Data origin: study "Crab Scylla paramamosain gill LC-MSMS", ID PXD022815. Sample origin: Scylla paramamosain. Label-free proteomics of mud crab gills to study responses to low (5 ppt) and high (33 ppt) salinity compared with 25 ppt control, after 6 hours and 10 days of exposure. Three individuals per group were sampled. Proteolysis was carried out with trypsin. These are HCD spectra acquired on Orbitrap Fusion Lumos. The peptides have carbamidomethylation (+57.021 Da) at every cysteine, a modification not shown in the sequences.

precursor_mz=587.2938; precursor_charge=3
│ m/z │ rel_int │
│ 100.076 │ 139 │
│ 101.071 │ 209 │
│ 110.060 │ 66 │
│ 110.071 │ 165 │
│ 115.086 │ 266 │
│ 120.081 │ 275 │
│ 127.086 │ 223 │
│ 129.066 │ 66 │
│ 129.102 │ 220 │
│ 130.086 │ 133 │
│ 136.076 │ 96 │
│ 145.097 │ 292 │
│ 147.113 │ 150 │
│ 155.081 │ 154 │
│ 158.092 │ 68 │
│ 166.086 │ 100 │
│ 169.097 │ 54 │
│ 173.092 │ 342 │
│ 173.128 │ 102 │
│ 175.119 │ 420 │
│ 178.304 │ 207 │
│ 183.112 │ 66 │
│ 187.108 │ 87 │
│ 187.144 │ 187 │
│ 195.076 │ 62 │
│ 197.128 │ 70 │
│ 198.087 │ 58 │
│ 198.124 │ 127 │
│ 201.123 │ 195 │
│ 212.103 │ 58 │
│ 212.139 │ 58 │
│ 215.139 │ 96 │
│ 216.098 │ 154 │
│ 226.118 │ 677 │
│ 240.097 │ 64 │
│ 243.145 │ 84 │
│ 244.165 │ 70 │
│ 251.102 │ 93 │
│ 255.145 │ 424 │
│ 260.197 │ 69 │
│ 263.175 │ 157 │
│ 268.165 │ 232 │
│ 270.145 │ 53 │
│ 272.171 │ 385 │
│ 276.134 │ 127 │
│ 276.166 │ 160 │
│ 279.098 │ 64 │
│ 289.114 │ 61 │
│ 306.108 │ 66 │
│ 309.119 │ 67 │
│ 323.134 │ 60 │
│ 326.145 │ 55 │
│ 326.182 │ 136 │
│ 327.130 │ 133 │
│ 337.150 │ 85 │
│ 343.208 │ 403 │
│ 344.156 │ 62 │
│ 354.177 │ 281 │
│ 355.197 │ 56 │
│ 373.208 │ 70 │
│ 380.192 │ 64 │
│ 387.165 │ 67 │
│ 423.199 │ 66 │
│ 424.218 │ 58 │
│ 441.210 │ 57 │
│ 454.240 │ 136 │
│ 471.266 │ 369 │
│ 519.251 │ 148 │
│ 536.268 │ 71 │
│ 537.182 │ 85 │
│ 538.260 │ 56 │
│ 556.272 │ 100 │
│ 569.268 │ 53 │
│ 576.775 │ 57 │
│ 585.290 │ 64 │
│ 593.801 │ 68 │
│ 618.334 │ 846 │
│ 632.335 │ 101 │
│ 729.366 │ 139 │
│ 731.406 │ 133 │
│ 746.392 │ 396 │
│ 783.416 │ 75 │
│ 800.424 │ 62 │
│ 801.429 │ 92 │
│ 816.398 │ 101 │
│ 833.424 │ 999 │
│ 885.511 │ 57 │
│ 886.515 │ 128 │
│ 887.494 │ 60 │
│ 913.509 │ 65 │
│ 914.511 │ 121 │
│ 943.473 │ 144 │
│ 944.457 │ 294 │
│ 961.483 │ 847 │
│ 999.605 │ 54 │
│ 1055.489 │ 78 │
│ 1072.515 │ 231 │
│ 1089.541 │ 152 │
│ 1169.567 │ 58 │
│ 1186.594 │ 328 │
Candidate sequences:
1) ATISSNPQQSQFQAPR, probability 0.99
Modifications: none
Formula: C74H118N24O26
Error: -3.0 ppm
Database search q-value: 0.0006
Source protein: Uncharacterized protein (O3P69_016774, A0AAW0SZG3)
Position in protein: 110-125
Residues the ladder does not order: A1-T2, I3-S4, S5-N6
Peak annotations: 101.07 imm. Q, 120.08 imm. F, 145.10 a2, 155.08 b2-H2O, 158.09 y1-NH3, 169.10 int. AP, 173.09 b2, 173.13 int. IS-CO, 175.12 y1, 183.11 int. IS-H2O, 187.14 int. TI-CO, 197.13 int. TI-H2O, 198.09 int. QS-H2O, 198.12 int. PQ-CO, 201.12 int. IS, 212.10 int. NP, 215.14 int. TI, 216.10 int. QS, 226.12 int. PQ, 255.15 y2-NH3, 268.17 b3-H2O, 272.17 y2, 276.13 int. QF, 289.11 int. SSN, 326.15 int. QQS-H2O, 326.18 y3-NH3, 343.21 y3, 344.16 int. QQS, 354.18 int. PQQ, 355.20 b4-H2O, 373.21 b4, 441.21 int. PQQS, 454.24 y4-NH3, 471.27 y4, 536.27 y9-H2O 2+, 556.27 b6-H2O, 569.27 int. PQQSQ, 585.29 y10-NH3 2+, 593.80 y10 2+, 618.33 y5, 729.37 y6-NH3, 746.39 y6, 816.40 y7-NH3, 833.42 y7, 943.47 y8-H2O, 944.46 y8-NH3, 961.48 y8, 1072.52 y9-NH3, 1089.54 y9, 1169.57 y10-NH3, 1186.59 y10